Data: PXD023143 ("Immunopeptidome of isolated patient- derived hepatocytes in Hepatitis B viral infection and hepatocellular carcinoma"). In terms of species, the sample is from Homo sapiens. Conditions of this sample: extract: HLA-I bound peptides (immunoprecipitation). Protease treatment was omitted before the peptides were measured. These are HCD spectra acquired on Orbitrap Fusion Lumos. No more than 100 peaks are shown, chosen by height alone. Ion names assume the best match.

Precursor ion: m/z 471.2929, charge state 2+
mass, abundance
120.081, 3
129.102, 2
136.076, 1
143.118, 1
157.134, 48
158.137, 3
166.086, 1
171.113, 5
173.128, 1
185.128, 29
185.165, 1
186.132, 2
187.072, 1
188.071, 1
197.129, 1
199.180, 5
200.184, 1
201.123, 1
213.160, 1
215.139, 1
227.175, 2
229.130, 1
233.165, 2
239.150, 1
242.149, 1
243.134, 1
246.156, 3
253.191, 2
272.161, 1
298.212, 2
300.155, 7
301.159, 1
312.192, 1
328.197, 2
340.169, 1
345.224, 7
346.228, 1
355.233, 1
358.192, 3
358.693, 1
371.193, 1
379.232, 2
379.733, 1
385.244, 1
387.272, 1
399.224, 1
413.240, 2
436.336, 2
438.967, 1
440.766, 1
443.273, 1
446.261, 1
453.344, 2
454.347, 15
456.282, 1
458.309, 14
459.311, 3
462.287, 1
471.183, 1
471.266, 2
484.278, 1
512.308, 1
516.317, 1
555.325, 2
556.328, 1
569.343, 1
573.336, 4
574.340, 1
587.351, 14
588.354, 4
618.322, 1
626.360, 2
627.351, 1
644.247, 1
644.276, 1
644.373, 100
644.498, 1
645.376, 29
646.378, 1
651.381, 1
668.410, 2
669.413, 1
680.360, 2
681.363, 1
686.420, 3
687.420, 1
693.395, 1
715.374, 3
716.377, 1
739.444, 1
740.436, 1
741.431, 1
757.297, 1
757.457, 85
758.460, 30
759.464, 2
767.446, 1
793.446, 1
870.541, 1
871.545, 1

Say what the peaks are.
m/z 644.373: y6
m/z 757.457: y7
m/z 157.134: a2
m/z 758.460: y7 13C
m/z 185.128: b2
m/z 645.376: y6 13C
m/z 587.351: y5
m/z 458.309: y4
m/z 345.224: y3
m/z 300.155: int LGE
m/z 199.180: int LL-CO
m/z 171.113: int LG
m/z 588.354: y5 13C
m/z 158.137: a2 13C
m/z 246.156: y2
m/z 459.311: y4 13C
m/z 379.232: y7++
m/z 298.212: b3
m/z 759.464: y7 13C2
m/z 227.175: int LL
m/z 328.197: y3-NH3
m/z 626.360: y6-H2O
m/z 186.132: b2 13C
m/z 413.240: int LLGE
m/z 870.541: y8
m/z 399.224: int GEIV
m/z 646.378: y6 13C2
m/z 143.118: int LG-CO
m/z 740.436: y7-NH3
m/z 229.130: y2-NH3
m/z 243.134: int EI
m/z 627.351: y6-NH3
m/z 379.733: y7++ 13C
m/z 355.233: b4
m/z 187.072: int GE
m/z 739.444: y7-H2O
m/z 346.228: y3 13C
m/z 569.343: y5-H2O
m/z 456.282: a5
m/z 871.545: y8 13C
m/z 185.165: int IV-CO
m/z 484.278: b5
m/z 462.287: parent-H2O++
m/z 215.139: int EI-CO
m/z 213.160: int IV
m/z 301.159: int LGE 13C
m/z 200.184: int LL-CO 13C

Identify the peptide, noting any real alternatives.
  ALLGEIVRA	very high, 99%

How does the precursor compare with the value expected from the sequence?
The error is +0.7 ppm relative to the theoretical m/z of 471.2926.

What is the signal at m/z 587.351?
Ion y5 is the peak at m/z 587.351: the last 5 residues (EIVRA), charge 1+.

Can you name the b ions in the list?
b2, b3, b4 and b5.